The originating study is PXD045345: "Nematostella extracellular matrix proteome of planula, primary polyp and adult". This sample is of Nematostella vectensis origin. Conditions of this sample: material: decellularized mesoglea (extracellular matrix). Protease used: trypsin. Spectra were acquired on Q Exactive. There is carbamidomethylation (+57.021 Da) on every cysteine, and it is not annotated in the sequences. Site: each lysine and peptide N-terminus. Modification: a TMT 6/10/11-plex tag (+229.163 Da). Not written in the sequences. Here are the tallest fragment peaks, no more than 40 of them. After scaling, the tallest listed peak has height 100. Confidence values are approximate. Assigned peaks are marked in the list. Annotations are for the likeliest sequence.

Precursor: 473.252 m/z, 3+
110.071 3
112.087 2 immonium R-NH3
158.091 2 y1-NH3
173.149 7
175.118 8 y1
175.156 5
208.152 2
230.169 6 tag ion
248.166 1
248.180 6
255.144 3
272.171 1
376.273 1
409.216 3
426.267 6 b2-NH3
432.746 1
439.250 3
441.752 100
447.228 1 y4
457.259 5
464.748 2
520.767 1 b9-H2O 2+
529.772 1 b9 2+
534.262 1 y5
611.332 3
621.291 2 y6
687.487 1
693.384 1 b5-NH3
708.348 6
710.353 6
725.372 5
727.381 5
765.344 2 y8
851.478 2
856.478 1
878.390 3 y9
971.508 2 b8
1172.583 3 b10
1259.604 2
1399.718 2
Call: RGPP(+15.99)GSSSSNAR (confidence 90%)
Modified residues: oxidation on P4
Intensity explained: 19%
Bonds covered: 8 of 11
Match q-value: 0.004
Protein match: CTHRC1 C-terminal domain-containing protein (NEMVEDRAFT_v1g124537, A7SN75)
Organism: Nematostella vectensis
Precursor neutral mass: 1416.734 Da